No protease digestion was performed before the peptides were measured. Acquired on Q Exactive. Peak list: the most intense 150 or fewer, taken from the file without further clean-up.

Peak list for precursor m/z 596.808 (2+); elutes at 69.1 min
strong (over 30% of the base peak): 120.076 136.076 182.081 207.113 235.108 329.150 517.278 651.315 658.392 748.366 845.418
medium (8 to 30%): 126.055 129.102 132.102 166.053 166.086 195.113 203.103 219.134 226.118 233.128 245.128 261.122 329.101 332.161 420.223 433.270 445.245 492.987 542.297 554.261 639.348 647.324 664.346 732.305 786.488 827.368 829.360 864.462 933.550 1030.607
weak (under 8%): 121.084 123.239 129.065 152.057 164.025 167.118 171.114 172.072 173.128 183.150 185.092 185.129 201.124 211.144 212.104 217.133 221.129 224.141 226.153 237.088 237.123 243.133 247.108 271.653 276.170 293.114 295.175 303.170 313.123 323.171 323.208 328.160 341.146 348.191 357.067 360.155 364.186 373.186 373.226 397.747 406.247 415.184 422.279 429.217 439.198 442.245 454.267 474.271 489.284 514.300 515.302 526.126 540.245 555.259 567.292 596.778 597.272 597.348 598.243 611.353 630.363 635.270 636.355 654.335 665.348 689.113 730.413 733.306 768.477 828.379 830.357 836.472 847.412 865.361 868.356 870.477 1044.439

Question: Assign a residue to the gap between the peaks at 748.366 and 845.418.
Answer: It works out to 97.052, which fits proline (P) (residue mass 97.053).

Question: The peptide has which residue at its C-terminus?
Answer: Tyrosine (Y)

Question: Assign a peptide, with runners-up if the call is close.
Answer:
1. YALPPPPQFY	99%

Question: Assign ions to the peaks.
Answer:
ion	m/z
Y immonium	136.076
int(PP-CO)	167.118
y1	182.081
int(LP-CO)	183.150
int(AL)	185.129
int(PP)	195.113
a2	207.113
int(LP)	211.144
int(PQ)	226.118
b2	235.108
int(PPQ)	323.171
y2	329.150
b3	348.191
int(PQF)	373.186
int(PPPQ)	420.223
y3-H2O	439.198
b4	445.245
a5	514.300
a5+i	515.302
int(PPPPQ)	517.278
b5	542.297
y4	554.261
y4+i	555.259
int(PPPQF)	567.292
a6	611.353
b6	639.348
y5	651.315
int(PPPPQF)	664.346
int(PPPPQF)+i	665.348
y6	748.366
a8	836.472
y7	845.418
b8	864.462
Likely interfering peptide: YPFKPPKVAF, 2+, precursor 597.34. Ions: y1 166.086, y2 237.123, b2 261.122, y6 658.392, y7 786.488, y8 933.550, y9 1030.607